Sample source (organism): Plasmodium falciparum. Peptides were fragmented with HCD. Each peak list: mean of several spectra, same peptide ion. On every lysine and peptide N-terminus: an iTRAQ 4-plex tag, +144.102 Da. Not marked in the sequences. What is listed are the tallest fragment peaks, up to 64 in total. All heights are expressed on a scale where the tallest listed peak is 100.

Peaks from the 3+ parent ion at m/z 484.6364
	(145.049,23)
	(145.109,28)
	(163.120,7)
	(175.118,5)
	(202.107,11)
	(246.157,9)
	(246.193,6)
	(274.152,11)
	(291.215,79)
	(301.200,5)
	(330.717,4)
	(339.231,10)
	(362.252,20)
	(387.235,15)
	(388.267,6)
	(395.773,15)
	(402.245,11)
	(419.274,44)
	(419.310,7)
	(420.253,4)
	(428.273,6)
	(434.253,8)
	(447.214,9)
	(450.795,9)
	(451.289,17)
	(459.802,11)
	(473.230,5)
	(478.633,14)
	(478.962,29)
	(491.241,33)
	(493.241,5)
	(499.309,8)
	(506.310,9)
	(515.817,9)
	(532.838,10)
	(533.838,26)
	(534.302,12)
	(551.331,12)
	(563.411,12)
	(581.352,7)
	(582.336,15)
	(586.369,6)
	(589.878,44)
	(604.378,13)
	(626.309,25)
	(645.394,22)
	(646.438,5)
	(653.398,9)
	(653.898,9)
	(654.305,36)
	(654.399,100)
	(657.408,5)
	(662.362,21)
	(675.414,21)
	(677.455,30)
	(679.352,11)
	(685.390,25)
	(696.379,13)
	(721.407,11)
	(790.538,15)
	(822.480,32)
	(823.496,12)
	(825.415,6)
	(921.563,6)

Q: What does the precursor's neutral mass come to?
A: In daltons, 1450.887, from (m/z − 1.00728) × 3.

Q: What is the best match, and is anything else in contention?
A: EIFQINKK 99%

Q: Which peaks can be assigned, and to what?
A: y1 +K 291.215, y2 +K 563.411, y3 +N 677.455, y3(2+) 339.231, y4 +I 790.538, y4(2+) 395.773, y5(2+) +Q 459.802, y7(2+) +IF 589.878, b1 +E 274.152, b2 +I 387.235, b3 +F 534.302, b4 +Q 662.362, b7(2+) +INK 581.352, y3-NH3(2+) 330.717, y5-NH3(2+) 451.289, a1 246.157, a3 506.310, p-H2O(3+) 478.633, p-NH3(3+) 478.962, cleaved tag 145.109

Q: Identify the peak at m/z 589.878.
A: What appears at m/z 589.878 is y7(2+), namely the last 7 residues (IFQINKK), charge 2+.